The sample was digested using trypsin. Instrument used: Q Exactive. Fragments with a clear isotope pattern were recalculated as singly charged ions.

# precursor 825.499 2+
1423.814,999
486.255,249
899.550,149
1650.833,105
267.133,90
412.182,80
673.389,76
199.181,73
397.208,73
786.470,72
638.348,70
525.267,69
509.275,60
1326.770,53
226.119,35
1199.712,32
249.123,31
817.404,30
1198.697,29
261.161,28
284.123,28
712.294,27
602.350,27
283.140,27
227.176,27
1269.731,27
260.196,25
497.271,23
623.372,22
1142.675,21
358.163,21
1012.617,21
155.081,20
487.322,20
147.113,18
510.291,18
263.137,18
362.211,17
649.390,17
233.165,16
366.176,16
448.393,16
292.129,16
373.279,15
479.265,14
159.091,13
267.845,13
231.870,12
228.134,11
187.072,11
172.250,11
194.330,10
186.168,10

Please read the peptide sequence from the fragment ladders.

With a charge of 2+, the precursor at m/z 825.499 amounts to 1648.983 Da as a neutral molecule.

y ladder, starting at 19.018 for water plus a proton, read from the C-terminus:
y1 147.113: +128.095 = K
y2 260.196: +113.083 = L/I
y3 373.279: +113.083 = L/I
y4 487.322: +114.043 = N
y5 602.350: +115.028 = D
y6 673.389: +71.039 = A
y7 786.470: +113.081 = L/I
y8 899.550: +113.080 = L/I
y ion 1198.697: +299.147 = possibly L/I + W (order not shown)
y ion 1269.731: +71.034 = A
y ion 1326.770: +57.039 = G
y ion 1423.814: +97.044 = P
Final y -> MH+: 226.18 = a gap consistent with L/I + L/I

b ladder from the N-terminus, baseline proton = 1.007:
b2 227.176: +226.169 = a gap consistent with L/I + L/I
b ion 638.348: +411.172 = an open gap

b 638.348 plus y 1198.697 differs from the neutral mass plus two protons by 186.05 = possibly A + D, or E + G (order not shown)
b 638.348 plus y 899.550 differs from the neutral mass plus two protons by 113.10 = L/I

Result: (226.169 Da)PGA(186.05 Da)LLLADNLLK, incomplete where a mass is shown. L stands for leucine or isoleucine, which have the same mass.

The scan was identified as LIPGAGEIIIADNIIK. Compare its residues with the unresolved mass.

226.169 = LI (calculated 226.168)
186.05 = GE (calculated 186.064)
Total: 1648.976 Da calculated, 1648.983 Da from the precursor.

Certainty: firm
Peaks accounted for: y1 (147.113) | int(PG) (155.081) | int(GE) (187.072) | a2 (199.181) | int(PGA) (226.119) | b2 (227.176) | int(NI) (228.134) | y2 (260.196) | int(PGAG) (283.140) | y3 (373.279) | int(PGAGE) (412.182) | y4 (487.322) | int(PGAGEI) (525.267) | y5 (602.350) | b7 (638.348) | y6 (673.389) | y7 (786.470) | y8 (899.550) | y11 (1198.697) | y12 (1269.731) | y13 (1326.770) | y14 (1423.814)